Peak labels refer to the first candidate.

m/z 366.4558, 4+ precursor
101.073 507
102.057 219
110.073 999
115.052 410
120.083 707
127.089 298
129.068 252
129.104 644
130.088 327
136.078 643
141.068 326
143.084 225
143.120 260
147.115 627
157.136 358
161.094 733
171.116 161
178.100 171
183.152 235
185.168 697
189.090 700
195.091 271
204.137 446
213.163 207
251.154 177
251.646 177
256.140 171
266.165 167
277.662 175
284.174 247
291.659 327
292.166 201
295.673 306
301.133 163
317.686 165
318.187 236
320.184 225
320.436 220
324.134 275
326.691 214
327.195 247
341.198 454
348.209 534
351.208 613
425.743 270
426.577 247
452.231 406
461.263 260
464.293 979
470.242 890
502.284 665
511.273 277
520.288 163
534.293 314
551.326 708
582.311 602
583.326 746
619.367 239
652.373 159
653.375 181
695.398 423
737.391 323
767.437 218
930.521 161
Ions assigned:
147.115: y1 +K
284.174: y2 +H
341.198: y3 +G
470.242: y4 +E
583.326: y5 +I
292.166: y5^2
767.437: y7 +AL
930.521: y8 +Y
534.293: y9^2 +H
426.577: y11^3 +PI
320.184: y11^4
115.052: b2 +GG
129.104: y1-H2O
130.088: y1-NH3
266.165: y2-H2O
452.231: y4-H2O
582.311: y10-NH3^2
324.134: int. EGH
348.209: int. PIH
511.273: int. PIHY
695.398: int. PIHYAL
102.057: imm E
110.073: imm H
136.078: imm Y
320.436: y11^4 iso1
First choice: GGAPIHYALIEGHK 99%
Modifications: none | Monoisotopic mass: 1461.7728 Da | Mass error: +14.5 ppm | Share of listed intensity explained: 44% | Protein match: Methionyl-tRNA formyltransferase (fmt, A0A1D2JXB8) | Protein positions: 118-131 | Taxon: Brochothrix thermosphacta | Order not fixed by the main ion series: P4-I5, A8-L9

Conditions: Experimental condition: material: bacterial cells; medium: meat simulation medium; time: exponential growth phase. The protease here was trypsin. Fragmentation was carried out by HCD, with Q Exactive HF-X as the instrument.